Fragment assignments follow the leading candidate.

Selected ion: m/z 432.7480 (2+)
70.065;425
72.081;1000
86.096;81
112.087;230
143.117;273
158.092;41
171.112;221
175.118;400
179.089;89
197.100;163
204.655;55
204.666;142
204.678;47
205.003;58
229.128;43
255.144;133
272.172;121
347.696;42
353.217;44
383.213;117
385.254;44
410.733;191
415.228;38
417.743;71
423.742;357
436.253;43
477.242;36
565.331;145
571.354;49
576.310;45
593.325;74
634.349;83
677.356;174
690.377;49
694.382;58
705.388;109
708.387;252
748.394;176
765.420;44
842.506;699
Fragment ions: immonium P (70.07) | immonium L/I (86.10) | immonium R-17 (112.09) | a2 (143.12) | y1-17 (158.09) | b2 (171.11) | y1 (175.12) | y2-17 (255.14) | y2 (272.17) | y6^2+ (347.70) | y3 (385.25) | precursor-18^2+ (423.74) | a6 (565.33) | b6 (593.33) | y6-17 (677.36) | b7 (690.38) | y6 (694.38)
Top candidate: LGN(deam)PPLPR
Conf.: 0.80
Precursor neutral mass: 863.481 Da

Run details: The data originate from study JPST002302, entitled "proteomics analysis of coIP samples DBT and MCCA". Organism(s): Mus musculus. Sample details: genotype: wild type; treatment: anti-DBT antibody pull-down. Proteins were digested with trypsin. Fragmentation: HCD; instrument: Q Exactive.